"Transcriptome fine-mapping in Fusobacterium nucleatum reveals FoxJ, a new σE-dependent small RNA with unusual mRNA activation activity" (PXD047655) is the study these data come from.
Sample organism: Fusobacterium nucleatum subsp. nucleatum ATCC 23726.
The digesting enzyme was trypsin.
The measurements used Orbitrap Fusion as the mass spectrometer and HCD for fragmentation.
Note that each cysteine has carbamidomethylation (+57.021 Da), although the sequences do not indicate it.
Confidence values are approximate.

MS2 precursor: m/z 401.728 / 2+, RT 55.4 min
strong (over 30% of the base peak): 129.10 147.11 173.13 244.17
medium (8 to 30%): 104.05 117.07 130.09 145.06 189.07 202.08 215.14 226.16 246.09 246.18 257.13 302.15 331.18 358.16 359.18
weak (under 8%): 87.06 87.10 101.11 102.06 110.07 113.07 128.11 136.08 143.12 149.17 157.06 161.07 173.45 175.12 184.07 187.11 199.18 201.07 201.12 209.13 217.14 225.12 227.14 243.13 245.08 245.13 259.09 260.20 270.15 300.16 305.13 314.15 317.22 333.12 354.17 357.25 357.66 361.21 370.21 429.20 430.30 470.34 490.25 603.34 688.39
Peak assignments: 147.11 [y1 +K]; 244.17 [y2 +P]; 357.25 [y3 +I]; 470.34 [y4 +L]; 145.06 [b2 +SG]; 202.08 [b3 +G]; 333.12 [b4 +M]; 129.10 [y1-H2O]; 130.09 [y1-NH3]; 226.16 [y2-H2O]; 227.14 [y2-NH3]; 184.07 [b3-H2O]; 117.07 [a2]; 305.13 [a4]; 161.07 [int. GM-CO]; 189.07 [int. GM]; 217.14 [int. ML-CO]; 245.13 [int. ML]; 246.09 [int. GGM]; 302.15 [int. GML]; 359.18 [int. GGML]; 101.11 [Imm-K]; 104.05 [Imm-M]
Possible identities:
  SGGMLIPK | 0.99
PTMs: none
Matched intensity: 63%
Cleavages seen: 6 of 7
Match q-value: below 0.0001
Protein's organism: Fusobacterium nucleatum